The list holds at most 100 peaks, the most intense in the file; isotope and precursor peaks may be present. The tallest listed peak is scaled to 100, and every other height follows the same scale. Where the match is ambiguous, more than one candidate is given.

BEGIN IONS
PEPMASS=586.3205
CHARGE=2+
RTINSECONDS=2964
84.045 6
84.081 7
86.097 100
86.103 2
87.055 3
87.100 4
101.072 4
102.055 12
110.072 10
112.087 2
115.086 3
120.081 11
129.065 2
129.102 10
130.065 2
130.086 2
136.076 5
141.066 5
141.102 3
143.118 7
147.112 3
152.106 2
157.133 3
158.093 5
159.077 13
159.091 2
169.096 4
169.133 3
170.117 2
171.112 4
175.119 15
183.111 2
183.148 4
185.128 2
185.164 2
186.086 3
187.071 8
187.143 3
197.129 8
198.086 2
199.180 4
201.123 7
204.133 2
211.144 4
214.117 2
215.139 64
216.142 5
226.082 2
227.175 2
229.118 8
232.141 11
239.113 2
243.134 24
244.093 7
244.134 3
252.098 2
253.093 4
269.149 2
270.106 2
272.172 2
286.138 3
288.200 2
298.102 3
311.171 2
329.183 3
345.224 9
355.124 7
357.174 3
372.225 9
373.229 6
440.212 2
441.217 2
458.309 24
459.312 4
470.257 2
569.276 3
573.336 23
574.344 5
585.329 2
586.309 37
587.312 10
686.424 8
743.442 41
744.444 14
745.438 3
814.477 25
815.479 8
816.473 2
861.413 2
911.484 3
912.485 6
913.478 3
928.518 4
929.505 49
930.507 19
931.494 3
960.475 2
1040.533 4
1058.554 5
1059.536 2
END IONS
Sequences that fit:
1. LEN(deam)AGLDLLGR (confidence 0.99)
Elemental formula: C50H86N14O18; Calculated monoisotopic mass: 1170.6245 Da; Bond coverage: 10 of 10; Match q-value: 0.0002; Species: Streptomyces peucetius; Precursor neutral mass: 1170.626 Da; Order taken from the database: none
What each peak is:
84.045 → imm(E-H2O)
86.097 → imm(L/I)
87.100 → imm(L/I) iso1
101.072 → internal AG-CO
102.055 → imm(E)
112.087 → imm(R-NH3)
129.065 → internal AG
143.118 → internal GL-CO
158.093 → y(1)-NH3
159.077 → internal N(deam)A-CO
171.112 → internal GL
175.119 → y(1)
187.071 → internal N(deam)A
199.180 → internal LL-CO
201.123 → internal LD-CO
215.139 → a(2)
216.142 → a(2) iso1
227.175 → internal LL
229.118 → internal LD
232.141 → y(2)
243.134 → b(2)
244.093 → internal N(deam)AG
286.138 → internal GLD
345.224 → y(3)
357.174 → internal N(deam)AGL
372.225 → y(7)^2
458.309 → y(4)
459.312 → y(4) iso1
573.336 → y(5)
574.344 → y(5) iso1
686.424 → y(6)
743.442 → y(7)
744.444 → y(7) iso1
814.477 → y(8)
815.479 → y(8) iso1
912.485 → y(9)-NH3
929.505 → y(9)
930.507 → y(9) iso1
1040.533 → y(10)-H2O
1058.554 → y(10)

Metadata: Organism of origin: Streptomyces peucetius subsp. caesius. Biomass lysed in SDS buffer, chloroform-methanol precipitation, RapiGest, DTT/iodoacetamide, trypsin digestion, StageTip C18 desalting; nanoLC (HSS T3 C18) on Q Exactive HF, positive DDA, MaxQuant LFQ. Protease used: trypsin. The measurements used Q Exactive HF as the mass spectrometer and HCD for fragmentation.